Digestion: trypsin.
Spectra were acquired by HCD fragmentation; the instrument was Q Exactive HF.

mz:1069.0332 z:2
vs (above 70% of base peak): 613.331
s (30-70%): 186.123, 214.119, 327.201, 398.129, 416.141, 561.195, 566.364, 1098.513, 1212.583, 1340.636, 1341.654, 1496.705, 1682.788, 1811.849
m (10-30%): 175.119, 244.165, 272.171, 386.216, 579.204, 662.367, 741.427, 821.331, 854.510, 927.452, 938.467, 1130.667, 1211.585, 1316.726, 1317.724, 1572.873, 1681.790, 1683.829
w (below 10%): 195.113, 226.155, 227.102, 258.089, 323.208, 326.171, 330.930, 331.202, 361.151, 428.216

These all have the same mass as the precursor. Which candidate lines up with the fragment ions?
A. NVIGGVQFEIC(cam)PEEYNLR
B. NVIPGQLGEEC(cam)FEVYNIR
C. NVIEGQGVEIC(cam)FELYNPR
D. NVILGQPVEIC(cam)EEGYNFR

C

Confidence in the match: 90%
Fragment annotation:
1496.705	y12
1340.636	y10
186.123	a2
214.119	b2
1682.788	y14 iso1
1098.513	y8
1212.583	y9 iso1
327.201	b3
1681.790	y14
1211.585	y9
272.171	y2
175.119	y1
662.367	y5
938.467	y7
386.216	y3
428.216	internal IEGQ